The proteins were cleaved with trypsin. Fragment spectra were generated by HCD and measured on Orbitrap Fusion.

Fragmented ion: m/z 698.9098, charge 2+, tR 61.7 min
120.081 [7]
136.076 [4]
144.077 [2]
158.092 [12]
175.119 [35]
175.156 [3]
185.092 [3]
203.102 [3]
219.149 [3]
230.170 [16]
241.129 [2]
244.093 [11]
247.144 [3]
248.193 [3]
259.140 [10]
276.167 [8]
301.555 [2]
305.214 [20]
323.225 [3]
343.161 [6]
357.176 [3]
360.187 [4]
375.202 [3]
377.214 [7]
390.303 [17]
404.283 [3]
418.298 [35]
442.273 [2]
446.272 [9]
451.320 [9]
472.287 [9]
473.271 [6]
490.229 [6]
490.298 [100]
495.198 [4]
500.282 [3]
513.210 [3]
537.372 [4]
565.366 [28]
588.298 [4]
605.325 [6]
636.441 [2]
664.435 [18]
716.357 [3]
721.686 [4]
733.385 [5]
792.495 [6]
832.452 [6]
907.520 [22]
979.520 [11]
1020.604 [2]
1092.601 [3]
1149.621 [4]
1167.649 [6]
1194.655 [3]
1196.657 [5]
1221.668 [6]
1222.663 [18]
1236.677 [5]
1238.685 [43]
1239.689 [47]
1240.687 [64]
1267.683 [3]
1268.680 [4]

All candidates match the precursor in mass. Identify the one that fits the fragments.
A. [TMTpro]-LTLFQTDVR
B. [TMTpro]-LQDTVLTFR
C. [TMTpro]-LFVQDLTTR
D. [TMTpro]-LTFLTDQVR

C, that is, [TMTpro]-LFVQDLTTR.

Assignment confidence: almost certain
Ions assigned: 175.119 -> y1, 276.167 -> y2, 377.214 -> y3, 490.298 -> y4, 605.325 -> y5, 733.385 -> y6, 832.452 -> y7, 979.520 -> y8, 418.298 -> b1, 565.366 -> b2, 664.435 -> b3, 792.495 -> b4, 907.520 -> b5, 1020.604 -> b6, 158.092 -> y1-NH3, 259.140 -> y2-NH3, 360.187 -> y3-NH3, 472.287 -> y4-H2O, 473.271 -> y4-NH3, 588.298 -> y5-NH3, 716.357 -> y6-NH3, 390.303 -> a1, 537.372 -> a2, 636.441 -> a3, 185.092 -> int TT-H2O, 203.102 -> int TT, 219.149 -> int FV-CO, 244.093 -> int QD, 247.144 -> int FV, 343.161 -> int VQD, 357.176 -> int QDL, 375.202 -> int FVQ, 490.229 -> int FVQD, 120.081 -> F immonium, 305.214 -> intact tag